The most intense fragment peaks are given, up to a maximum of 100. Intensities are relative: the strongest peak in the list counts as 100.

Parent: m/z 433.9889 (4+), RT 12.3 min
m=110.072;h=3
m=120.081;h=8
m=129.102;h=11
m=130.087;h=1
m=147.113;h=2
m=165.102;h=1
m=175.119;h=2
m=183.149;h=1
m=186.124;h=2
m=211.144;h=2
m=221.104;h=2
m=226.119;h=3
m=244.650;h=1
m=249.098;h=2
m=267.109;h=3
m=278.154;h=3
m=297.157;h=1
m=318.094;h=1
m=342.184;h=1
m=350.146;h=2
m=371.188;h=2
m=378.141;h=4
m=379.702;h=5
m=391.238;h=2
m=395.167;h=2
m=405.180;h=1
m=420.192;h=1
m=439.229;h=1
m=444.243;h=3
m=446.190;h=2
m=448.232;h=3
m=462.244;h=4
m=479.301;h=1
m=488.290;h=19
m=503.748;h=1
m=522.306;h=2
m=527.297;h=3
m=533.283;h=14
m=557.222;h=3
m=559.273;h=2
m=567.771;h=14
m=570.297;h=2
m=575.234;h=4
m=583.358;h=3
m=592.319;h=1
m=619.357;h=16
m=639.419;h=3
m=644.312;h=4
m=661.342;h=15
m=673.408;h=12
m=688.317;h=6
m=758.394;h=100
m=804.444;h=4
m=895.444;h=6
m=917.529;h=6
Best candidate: LKSDDKELMGKPLMK
Reliability: 0.99
Also possible: n/a
Modified residues: none; Molecular formula: C75H133N19O23S2; Theoretical neutral mass: 1731.9263 Da; Precursor mass error: +0.1 ppm; Explained intensity: 20%; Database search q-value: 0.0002; Protein match: Elongation factor Tu, chloroplastic (PPAR00522_LOCUS3207, A0A6U0UDS7); Protein positions: 307-321; Neutral mass: 1731.926 Da
Interpreted peaks: 129.102 y1-H2O | 130.087 y1-NH3 | 147.113 y1 | 244.650 y4(2+) | 278.154 y2 | 391.238 y3 | 444.243 b4 | 488.290 y4 | 559.273 b5 | 673.408 y6 | 804.444 y7 | 917.529 y8

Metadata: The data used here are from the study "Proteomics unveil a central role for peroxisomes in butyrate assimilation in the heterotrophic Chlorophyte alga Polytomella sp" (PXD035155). Material from Polytomella sp. SAG 198.80 was analysed. The protease here was trypsin. Note that the instrument was Q Exactive HF.